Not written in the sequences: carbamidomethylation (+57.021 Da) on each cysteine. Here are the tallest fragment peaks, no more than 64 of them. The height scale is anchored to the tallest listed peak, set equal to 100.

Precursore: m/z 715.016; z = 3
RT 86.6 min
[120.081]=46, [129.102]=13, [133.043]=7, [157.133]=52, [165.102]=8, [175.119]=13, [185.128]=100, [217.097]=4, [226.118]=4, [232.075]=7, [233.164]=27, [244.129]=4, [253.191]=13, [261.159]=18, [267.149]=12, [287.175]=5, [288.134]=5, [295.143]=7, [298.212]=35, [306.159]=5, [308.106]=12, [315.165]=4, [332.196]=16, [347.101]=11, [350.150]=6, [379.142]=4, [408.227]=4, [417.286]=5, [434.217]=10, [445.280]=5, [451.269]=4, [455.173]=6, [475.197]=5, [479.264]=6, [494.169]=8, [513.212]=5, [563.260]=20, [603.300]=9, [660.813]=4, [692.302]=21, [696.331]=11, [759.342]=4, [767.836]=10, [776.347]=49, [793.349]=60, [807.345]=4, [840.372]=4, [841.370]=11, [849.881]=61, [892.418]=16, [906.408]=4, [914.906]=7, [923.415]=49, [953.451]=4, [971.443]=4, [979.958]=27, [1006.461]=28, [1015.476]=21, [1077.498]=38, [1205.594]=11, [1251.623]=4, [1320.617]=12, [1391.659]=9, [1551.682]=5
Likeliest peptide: IALFFCADKANVTEEQMR (high, 99%)
Theoretical neutral mass: 2142.0238 Da | Matched intensity: 91% | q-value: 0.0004 | Protein: Lipocalin/cytosolic fatty-acid binding domain-containing protein (LOC100050100, A0A9L0RPN5) | Protein positions: 140-157 | Protein's organism: Equus caballus | Precursor neutral mass: 2142.026 Da | Stretches of unproven order: none
Peak labels:
175.119: y1
306.159: y2
434.217: y3
563.260: y4
692.302: y5
793.349: y6
892.418: y7
1006.461: y8
1077.498: y9
1205.594: y10
603.300: y10^2
1320.617: y11
660.813: y11^2
1391.659: y12
696.331: y12^2
1551.682: y13
776.347: y13^2
849.881: y14^2
923.415: y15^2
979.958: y16^2
1015.476: y17^2
185.128: b2
298.212: b3
445.280: b4
1251.623: b11
767.836: y13-NH3^2
841.370: y14-NH3^2
914.906: y15-NH3^2
971.443: y16-NH3^2
157.133: a2
417.286: a4
232.075: int(CA)
233.164: int(LF-CO)
244.129: int(DK)
261.159: int(LF)
267.149: int(FF-CO)
295.143: int(FF)
308.106: int(FC)
315.165: int(ADK)
332.196: int(ALF)
347.101: int(CAD)
379.142: int(FCA)
408.227: int(LFF)
455.173: int(FFC)
475.197: int(CADK)
479.264: int(ALFF)
494.169: int(FCAD)
120.081: immonium F
133.043: immonium C(cam)

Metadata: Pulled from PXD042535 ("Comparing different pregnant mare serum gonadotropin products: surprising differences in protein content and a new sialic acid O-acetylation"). The sample was taken from Equus caballus. Experimental condition: material: pregnant mare serum gonadotropin product; product: company D. The peptides result from digestion with trypsin. Spectra were acquired on Q Exactive.